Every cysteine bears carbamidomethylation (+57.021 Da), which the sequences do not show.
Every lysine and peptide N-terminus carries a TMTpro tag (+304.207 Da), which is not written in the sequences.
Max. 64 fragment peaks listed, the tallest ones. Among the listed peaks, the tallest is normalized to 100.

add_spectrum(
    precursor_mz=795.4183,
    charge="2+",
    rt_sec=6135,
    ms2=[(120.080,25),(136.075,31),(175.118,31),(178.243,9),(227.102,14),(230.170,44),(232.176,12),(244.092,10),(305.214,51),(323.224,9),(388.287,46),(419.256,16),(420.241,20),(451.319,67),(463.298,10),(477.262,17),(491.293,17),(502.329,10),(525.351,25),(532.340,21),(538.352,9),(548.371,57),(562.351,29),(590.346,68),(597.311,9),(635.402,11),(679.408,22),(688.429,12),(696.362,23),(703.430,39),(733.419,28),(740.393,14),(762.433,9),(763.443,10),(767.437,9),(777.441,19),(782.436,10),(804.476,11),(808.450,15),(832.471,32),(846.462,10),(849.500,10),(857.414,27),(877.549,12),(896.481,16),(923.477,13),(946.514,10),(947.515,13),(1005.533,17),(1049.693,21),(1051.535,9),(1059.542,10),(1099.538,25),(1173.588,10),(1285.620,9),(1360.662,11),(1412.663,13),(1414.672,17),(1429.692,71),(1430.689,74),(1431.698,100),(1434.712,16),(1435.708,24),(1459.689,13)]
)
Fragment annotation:
- immonium Y, 136.08
- y1, 175.12
- whole tag, 305.21
- a1, 463.30
- b1, 491.29
- b3, 733.42
- y6, 857.41
- b4, 896.48
- b5, 1059.54
- y8, 1099.54
- b6, 1173.59
ID: WLEYYNLER (likely)

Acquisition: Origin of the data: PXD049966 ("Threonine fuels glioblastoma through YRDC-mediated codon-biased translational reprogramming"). The material is from Homo sapiens. Experimental condition: strain: GSC456; material: glioblastoma stem cells; health: glioblastoma; fraction: 04. Cleaved with trypsin. Which instrument and fragmentation? Orbitrap Fusion Lumos and HCD.